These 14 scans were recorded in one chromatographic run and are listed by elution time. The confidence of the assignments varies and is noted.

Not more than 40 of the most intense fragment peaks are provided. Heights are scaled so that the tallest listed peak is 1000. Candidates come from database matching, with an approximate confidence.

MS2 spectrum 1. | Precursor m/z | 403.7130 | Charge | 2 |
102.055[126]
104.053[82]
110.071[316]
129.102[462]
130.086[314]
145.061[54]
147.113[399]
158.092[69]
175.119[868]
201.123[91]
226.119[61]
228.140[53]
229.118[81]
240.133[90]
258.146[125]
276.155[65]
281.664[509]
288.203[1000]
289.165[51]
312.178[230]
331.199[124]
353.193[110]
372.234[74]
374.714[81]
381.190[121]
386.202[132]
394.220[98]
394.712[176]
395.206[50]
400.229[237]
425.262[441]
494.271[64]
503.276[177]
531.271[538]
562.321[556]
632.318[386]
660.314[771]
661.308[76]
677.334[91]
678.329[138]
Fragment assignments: 102.06 imm E, 104.05 imm M, 129.10 y1-H2O, 130.09 y1-NH3, 147.11 y1, 258.15 y2-H2O, 276.16 y2, 372.23 a4, 394.71 p-H2O++, 400.23 b4, 503.28 a5, 531.27 b5, 632.32 a6, 660.31 b6
Top hit: SRGVMEK, 0.60; or none of these, 0.40
Measured neutral mass: 805.411 Da

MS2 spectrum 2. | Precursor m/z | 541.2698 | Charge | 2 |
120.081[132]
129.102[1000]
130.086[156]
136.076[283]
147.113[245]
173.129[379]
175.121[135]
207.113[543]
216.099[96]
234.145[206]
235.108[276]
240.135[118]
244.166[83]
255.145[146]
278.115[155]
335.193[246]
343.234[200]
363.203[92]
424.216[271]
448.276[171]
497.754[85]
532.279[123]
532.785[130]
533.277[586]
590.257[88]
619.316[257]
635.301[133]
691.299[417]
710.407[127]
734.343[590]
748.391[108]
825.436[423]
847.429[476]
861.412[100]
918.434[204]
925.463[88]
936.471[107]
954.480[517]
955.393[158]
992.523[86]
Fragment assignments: 120.08 imm F, 175.12 y1, 207.11 a2, 235.11 b2, 424.22 y7++, 497.75 y8++, 532.28 y4, 619.32 y5, 734.34 y6, 847.43 y7
Top hit: SFIDSNKDR, 0.98
Elemental formula: C45H72N14O17; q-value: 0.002; Protein: Beta-Ala-His dipeptidase (Celly_1612, F0RA92); Taxon: Cellulophaga lytica; Measured neutral mass: 1080.525 Da
Probably co-isolated: FEETKLTSK (2+, m/z 541.79): 147.11 y1, 234.15 y2, 335.19 y3, 448.28 y4, 635.30 b5, 748.39 b6, 936.47 b8

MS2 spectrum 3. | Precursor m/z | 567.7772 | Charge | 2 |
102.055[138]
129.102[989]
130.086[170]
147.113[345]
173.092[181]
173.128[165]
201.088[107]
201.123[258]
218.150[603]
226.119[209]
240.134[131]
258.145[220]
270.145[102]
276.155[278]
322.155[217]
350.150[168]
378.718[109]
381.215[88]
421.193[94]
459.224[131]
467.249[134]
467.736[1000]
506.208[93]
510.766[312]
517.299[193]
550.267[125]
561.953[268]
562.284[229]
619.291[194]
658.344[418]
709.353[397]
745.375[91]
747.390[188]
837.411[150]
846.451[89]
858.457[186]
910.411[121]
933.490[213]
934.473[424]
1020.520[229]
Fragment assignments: none made
Top hit: unidentified
Measured neutral mass: 1133.540 Da
Some peaks fit a peptide that may have been co-isolated: ISSVKLDDEK (2+, m/z 567.31): 147.11 y1, 201.12 b2, 276.16 y2, 506.21 y4, 619.29 y5, 747.39 y6, 846.45 y7, 858.46 b8, 933.49 y8, 1020.52 y9

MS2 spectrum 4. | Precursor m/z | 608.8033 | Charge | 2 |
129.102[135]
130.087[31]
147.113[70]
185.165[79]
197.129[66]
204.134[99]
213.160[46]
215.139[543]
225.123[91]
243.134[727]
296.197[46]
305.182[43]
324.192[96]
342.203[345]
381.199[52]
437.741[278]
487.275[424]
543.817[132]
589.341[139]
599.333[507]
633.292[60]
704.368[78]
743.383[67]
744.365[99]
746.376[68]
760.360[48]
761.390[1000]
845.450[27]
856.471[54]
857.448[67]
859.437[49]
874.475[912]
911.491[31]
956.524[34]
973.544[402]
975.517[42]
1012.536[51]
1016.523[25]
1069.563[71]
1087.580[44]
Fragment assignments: 760.36 y6, 859.44 y7
Top hit: NKDVFYTSSR, 0.55; or none of these, 0.45
Measured neutral mass: 1215.592 Da
Probably co-isolated: ELVIGDRQTGK (2+, m/z 608.34): 147.11 y1, 204.13 y2, 243.13 b2, 305.18 y3, 342.20 b3, 589.34 y5, 704.37 y6, 761.39 y7, 874.48 y8, 911.49 b8, 973.54 y9, 1012.54 b9, 1069.56 b10

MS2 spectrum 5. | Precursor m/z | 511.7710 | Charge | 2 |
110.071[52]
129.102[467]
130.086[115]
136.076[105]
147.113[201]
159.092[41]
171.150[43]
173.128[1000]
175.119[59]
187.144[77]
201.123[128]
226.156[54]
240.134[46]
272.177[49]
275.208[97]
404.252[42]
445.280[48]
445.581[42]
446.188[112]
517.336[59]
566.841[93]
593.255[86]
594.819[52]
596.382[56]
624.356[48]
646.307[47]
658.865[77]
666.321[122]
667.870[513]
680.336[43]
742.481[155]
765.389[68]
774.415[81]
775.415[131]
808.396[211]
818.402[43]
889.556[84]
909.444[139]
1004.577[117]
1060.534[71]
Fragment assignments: 136.08 imm Y, 175.12 y1, 187.14 a2, 680.34 y5, 808.40 y7, 909.44 y8
Top hit: ITGANYVER, 0.80; or none of these, 0.20
Measured neutral mass: 1021.527 Da

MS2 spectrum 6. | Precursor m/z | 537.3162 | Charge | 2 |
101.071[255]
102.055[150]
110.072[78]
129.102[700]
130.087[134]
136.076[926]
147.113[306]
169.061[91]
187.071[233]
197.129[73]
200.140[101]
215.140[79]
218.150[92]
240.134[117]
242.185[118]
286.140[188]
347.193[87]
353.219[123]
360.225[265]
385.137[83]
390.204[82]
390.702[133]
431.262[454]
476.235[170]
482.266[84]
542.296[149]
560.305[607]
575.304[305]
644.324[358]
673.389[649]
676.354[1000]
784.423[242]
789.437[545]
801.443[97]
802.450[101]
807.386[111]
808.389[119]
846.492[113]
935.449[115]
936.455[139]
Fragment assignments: 102.06 imm E, 129.10 y1-H2O, 130.09 y1-NH3, 147.11 y1, 200.14 a2, 846.49 y7
Top hit: NLTKDLIEK, 0.50; or GISEVLKEAK, 0.15; or none of these, 0.35
Measured neutral mass: 1072.618 Da
Probably co-isolated: LKEGTDYQLEAGGVK (3+, m/z 536.62): 242.19 b2, 360.23 y4, 431.26 y5, 560.31 y6, 644.32 b6, 673.39 y7, 801.44 y8, 807.39 b7, 935.45 b8

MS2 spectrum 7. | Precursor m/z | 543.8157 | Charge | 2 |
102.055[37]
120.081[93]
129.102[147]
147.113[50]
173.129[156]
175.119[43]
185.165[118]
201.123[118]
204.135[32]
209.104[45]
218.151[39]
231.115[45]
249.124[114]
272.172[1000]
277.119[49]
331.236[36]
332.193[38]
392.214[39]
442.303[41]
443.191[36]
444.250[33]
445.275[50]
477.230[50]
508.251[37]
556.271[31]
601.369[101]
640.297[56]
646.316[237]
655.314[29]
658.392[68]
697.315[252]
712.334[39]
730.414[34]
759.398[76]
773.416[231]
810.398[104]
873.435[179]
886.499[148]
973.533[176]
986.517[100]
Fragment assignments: 129.10 y1-H2O, 147.11 y1, 173.13 a2, 201.12 b2, 218.15 y2, 331.24 y3, 443.19 internal-DNNV, 640.30 b6-NH3, 658.39 y6, 773.42 y7, 886.50 y8, 973.53 y9
Top hit: LSIDNNVIAK, 0.90
Elemental formula: C47H83N13O16; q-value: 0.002; Protein: Ribonuclease 3 (rnc, F0RGQ3); Taxon: Cellulophaga lytica; Measured neutral mass: 1085.617 Da
Probably co-isolated: AHLEGFGSTEGVIQGK (3+, m/z 543.95): 204.14 y2, 209.10 b2, 332.19 y3, 445.28 y4, 508.25 b5, 601.37 y6, 730.41 y7

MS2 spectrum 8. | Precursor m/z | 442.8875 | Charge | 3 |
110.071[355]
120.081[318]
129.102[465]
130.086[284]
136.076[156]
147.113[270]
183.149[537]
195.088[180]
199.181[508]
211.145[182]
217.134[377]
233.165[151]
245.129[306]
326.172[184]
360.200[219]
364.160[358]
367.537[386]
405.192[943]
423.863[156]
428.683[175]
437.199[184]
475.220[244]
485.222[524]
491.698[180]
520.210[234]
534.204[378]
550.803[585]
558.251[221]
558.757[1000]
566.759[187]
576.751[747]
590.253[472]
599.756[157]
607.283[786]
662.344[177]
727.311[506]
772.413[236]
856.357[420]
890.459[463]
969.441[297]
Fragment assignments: none made
Top hit: unidentified
Measured neutral mass: 1325.641 Da

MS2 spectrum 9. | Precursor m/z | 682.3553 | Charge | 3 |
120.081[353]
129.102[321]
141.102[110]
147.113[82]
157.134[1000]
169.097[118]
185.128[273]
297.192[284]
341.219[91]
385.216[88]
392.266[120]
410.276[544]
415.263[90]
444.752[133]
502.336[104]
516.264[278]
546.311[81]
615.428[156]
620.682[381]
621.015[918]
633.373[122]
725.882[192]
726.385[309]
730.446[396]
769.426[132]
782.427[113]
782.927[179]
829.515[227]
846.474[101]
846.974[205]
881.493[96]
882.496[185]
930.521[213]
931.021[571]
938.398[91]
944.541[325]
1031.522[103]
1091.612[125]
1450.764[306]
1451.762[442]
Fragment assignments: none made
Top hit: no reliable match
Measured neutral mass: 2044.044 Da
Some peaks fit a peptide that may have been co-isolated: ALPAKLPDFFDVDINKLK (3+, m/z 682.06): 147.11 y1, 185.13 b2, 502.34 y4, 730.45 y6, 829.52 y7, 944.54 y8, 1091.61 y9, 1450.76 y12

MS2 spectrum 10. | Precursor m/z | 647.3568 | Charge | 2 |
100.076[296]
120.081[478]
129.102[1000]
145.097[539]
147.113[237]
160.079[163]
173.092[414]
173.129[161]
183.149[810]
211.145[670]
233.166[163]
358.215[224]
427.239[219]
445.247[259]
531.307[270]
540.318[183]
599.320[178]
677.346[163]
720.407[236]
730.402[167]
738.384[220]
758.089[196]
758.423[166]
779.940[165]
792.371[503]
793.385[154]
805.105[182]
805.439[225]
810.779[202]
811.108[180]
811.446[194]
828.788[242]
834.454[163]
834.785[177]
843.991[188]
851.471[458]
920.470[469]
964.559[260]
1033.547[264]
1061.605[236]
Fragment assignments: 120.08 imm F, 129.10 y1-H2O, 147.11 y1, 531.31 y9++, 738.38 y6, 851.47 y7, 964.56 y8, 1061.61 y9
Top hit: MTPLIVDFVMK, 0.75; or none of these, 0.25
Measured neutral mass: 1292.699 Da

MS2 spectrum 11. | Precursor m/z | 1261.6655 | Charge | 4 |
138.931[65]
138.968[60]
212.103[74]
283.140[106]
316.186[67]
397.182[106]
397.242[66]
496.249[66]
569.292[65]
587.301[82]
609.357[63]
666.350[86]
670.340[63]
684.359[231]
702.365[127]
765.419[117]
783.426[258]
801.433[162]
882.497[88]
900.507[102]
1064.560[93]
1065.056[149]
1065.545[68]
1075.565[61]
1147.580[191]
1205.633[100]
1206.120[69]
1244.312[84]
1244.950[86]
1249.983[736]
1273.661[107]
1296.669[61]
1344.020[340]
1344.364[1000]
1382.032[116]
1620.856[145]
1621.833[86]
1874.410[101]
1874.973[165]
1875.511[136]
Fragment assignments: none made
Top hit: no confident match
Measured neutral mass: 5042.633 Da

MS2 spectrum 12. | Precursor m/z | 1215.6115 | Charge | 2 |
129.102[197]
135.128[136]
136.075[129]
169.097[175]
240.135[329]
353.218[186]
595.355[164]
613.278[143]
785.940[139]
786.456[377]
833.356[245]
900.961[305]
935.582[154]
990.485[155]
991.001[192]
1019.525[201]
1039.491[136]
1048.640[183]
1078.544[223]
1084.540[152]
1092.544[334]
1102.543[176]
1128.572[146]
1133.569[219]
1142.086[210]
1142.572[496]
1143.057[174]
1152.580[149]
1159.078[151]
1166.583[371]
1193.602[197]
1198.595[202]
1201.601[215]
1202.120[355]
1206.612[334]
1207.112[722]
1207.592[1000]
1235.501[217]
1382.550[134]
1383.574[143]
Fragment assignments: none made
Top hit: no confident match
Measured neutral mass: 2429.208 Da

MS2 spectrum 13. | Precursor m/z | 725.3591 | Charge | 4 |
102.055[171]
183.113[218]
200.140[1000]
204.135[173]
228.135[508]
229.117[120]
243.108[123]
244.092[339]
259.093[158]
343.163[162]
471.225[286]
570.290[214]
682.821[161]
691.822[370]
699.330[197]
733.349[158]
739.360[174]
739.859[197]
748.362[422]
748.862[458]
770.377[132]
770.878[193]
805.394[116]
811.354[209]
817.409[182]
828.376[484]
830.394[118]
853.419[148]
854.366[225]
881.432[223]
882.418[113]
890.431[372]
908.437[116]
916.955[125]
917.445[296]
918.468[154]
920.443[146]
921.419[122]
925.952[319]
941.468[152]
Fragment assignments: none made
Top hit: none found
Measured neutral mass: 2897.407 Da

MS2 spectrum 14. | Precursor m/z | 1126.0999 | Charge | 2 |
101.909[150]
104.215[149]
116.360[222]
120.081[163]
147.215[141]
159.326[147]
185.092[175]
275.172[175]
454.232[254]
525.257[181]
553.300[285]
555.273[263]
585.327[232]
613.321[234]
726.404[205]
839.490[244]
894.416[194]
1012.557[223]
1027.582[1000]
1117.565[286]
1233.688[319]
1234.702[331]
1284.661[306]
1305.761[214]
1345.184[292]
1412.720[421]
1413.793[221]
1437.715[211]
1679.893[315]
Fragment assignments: 555.27 y5, 585.33 a6, 613.32 b6, 726.40 b7, 839.49 b8, 1412.72 y12, 1679.89 b15-NH3
Top hit: GLELAELIKEMEQIVYSGTK, 0.60; or none of these, 0.40
Measured neutral mass: 2250.185 Da

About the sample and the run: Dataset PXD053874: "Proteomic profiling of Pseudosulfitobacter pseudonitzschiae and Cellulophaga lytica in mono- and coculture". Species listed for the study: Cellulophaga lytica and Pseudosulfitobacter pseudonitzschiae. Experimental condition: material: cells from agar colonies; medium: RMAR agar (1.2% agar). Proteins were digested with trypsin. Instrument used: Orbitrap Exploris 480. Fragmentation used: HCD.